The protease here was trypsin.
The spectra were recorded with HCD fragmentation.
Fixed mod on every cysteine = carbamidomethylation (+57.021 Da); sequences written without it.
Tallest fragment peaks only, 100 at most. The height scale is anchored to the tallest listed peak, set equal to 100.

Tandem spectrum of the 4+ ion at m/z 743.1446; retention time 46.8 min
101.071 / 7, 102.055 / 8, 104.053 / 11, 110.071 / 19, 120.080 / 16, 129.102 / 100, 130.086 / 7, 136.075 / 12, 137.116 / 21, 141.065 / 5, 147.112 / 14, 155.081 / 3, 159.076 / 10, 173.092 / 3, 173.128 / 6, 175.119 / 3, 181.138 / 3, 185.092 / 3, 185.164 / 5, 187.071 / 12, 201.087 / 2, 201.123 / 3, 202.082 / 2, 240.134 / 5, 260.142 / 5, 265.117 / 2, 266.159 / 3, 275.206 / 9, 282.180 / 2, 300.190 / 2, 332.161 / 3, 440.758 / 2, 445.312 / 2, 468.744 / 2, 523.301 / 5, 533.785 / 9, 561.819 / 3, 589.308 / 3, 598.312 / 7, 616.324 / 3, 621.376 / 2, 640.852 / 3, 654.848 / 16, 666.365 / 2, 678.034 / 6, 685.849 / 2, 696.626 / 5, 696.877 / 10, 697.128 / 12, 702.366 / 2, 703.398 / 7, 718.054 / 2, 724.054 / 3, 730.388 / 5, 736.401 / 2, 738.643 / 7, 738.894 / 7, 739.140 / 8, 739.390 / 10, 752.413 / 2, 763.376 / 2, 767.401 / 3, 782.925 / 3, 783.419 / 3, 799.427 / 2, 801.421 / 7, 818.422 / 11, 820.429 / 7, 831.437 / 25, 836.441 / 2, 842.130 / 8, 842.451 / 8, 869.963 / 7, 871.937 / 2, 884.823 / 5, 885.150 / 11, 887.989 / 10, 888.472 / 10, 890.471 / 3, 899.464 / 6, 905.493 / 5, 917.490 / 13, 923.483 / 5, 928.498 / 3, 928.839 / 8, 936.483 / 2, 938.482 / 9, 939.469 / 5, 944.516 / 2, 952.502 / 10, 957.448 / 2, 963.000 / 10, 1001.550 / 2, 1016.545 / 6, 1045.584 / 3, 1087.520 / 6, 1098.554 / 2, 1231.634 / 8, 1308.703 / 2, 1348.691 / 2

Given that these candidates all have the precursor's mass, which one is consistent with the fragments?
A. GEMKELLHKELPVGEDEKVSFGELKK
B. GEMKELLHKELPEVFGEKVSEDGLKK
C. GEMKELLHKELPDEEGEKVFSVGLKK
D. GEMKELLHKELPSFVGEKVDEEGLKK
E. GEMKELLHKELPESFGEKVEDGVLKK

The answer is D.

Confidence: confident
Fragment matches: {"147.112": "y1+", "275.206": "y2+", "445.312": "y4+", "703.398": "y6+", "818.422": "y7+", "917.490": "y8+", "1045.584": "y9+", "523.301": "y9++", "1231.634": "y11+", "616.324": "y11++", "739.390": "y13++", "782.925": "y14++", "831.437": "y15++", "887.989": "y16++", "952.502": "y17++", "1016.545": "y18++", "678.034": "y18+++", "842.130": "y22+++", "884.823": "y23+++", "928.498": "y24+++", "696.626": "y24++++", "187.071": "b2+", "801.421": "b7+", "938.482": "b8+", "533.785": "b9++", "598.312": "b10++", "1308.703": "b11+", "654.848": "b11++", "820.429": "b14++", "869.963": "b15++", "963.000": "b17++", "718.054": "b19+++", "129.102": "y1-H2O+", "130.086": "y1-NH3+", "730.388": "y13-H2O++", "783.419": "b7-H2O+", "589.308": "b10-H2O++", "159.076": "a2+", "738.643": "p-H2O++++", "738.894": "p-NH3++++", "185.092": "internal-PS", "260.142": "internal-MK", "266.159": "internal-HK", "332.161": "internal-PSF", "102.055": "imm. E", "104.053": "imm. M", "110.071": "imm. H", "120.080": "imm. F", "696.877": "y24++++ isotope", "697.128": "y24++++ 2nd isotope", "739.140": "p-NH3++++ isotope", "885.150": "y23+++ isotope", "928.839": "y24+++ isotope"}